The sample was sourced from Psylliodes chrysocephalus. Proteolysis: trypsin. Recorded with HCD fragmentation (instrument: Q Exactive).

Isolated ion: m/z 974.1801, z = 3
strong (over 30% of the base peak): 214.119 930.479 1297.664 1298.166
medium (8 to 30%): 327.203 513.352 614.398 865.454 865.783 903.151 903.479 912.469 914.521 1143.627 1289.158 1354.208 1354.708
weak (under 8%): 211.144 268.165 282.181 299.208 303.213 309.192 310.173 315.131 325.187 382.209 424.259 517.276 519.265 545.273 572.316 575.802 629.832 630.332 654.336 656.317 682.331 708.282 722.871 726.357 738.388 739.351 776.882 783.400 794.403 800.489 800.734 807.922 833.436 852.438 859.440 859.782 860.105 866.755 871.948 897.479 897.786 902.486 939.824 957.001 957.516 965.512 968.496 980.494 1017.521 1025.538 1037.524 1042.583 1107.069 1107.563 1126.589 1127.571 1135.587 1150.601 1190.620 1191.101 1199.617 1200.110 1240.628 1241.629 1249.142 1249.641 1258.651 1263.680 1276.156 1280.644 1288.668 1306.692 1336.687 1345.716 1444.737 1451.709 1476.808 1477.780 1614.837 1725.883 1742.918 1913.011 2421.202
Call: NVLPVQGYHGIQGLWDTQNWTPLKR - almost certain
Mods: none; Share of listed intensity explained: 62%; Bonds covered: 19 of 24; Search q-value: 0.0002; Protein: Uncharacterized protein (PSYICH_LOCUS1702, A0A9P0CBI3); Taxon: Psylliodes chrysocephalus; Neutral mass: 2919.518 Da; Residues whose order the peaks leave open: N1-V2, G10-I11, G13-L14, P22-L23, K24-R25
What each peak is:
- 211.14: internal LP
- 214.12: b2
- 299.21: a3
- 303.21: y2
- 309.19: b3-H2O
- 310.17: b3-NH3
- 325.19: internal PVQ
- 327.20: b3
- 382.21: internal PVQG
- 424.26: b4
- 513.35: y4
- 545.27: internal PVQGY
- 572.32: y9²⁺
- 614.40: y5
- 629.83: y10²⁺
- 630.33: y10²⁺ iso1
- 682.33: internal PVQGYH
- 722.87: y11²⁺
- 800.49: y6
- 807.92: y13²⁺
- 871.95: y14²⁺
- 914.52: y7
- 957.00: y16²⁺
- 968.50: parent-NH3³⁺
- 1025.54: y17²⁺
- 1042.58: y8
- 1107.07: y18²⁺
- 1107.56: y18²⁺ iso1
- 1126.59: y9-NH3
- 1135.59: y19²⁺
- 1143.63: y9
- 1191.10: y20-NH3²⁺
- 1199.62: y20²⁺
- 1200.11: y20²⁺ iso1
- 1241.63: y10-NH3
- 1249.14: y21²⁺
- 1249.64: y21²⁺ iso1
- 1258.65: y10
- 1288.67: b12-H2O
- 1289.16: y22-NH3²⁺
- 1297.66: y22²⁺
- 1298.17: y22²⁺ iso1
- 1306.69: b12
- 1345.72: b13-H2O
- 1354.21: y23²⁺
- 1354.71: y23²⁺ iso1
- 1444.74: y11
- 1476.81: b14
- 1614.84: y13
- 1725.88: y14-NH3
- 1742.92: y14
- 1913.01: y16